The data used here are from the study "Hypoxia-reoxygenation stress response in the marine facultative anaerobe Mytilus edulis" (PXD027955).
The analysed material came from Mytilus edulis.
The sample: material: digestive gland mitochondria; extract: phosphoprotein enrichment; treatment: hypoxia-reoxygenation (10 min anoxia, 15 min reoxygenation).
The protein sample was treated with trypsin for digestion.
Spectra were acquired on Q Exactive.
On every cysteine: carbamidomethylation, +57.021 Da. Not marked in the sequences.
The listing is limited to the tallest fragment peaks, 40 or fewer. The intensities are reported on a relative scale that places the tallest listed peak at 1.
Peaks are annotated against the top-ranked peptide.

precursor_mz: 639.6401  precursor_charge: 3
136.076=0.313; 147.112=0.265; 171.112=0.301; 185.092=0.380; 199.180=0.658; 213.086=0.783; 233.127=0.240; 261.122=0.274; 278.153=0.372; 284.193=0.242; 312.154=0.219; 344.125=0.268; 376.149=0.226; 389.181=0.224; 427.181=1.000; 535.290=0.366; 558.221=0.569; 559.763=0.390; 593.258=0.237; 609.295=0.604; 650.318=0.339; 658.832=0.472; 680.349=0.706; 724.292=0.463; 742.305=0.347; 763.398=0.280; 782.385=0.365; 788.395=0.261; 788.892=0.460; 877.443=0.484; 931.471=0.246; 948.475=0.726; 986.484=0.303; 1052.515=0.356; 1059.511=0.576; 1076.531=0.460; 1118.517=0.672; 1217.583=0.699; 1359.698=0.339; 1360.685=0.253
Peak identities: [(147.112, "y1"), (278.153, "y2"), (535.290, "y4"), (650.318, "y5"), (763.398, "y6"), (877.443, "y7"), (948.475, "y8"), (1076.531, "y9"), (1359.698, "y12"), (680.349, "y12^2"), (344.125, "b3"), (558.221, "b5"), (742.305, "b7"), (261.122, "y2-NH3"), (389.181, "y3-H2O"), (1059.511, "y9-NH3"), (724.292, "b7-H2O"), (185.092, "PS internal"), (213.086, "PD internal"), (312.154, "PDV internal"), (427.181, "PDVD internal")]
Rank 1: MPDVDPSVQANLDKEMK, probability 0.99
Modifications: none; Chemical formula: C80H133N21O29S2; Calculated monoisotopic mass: 1915.9019 Da; Precursor mass error: -1.8 ppm; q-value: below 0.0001; Neutral mass: 1915.898 Da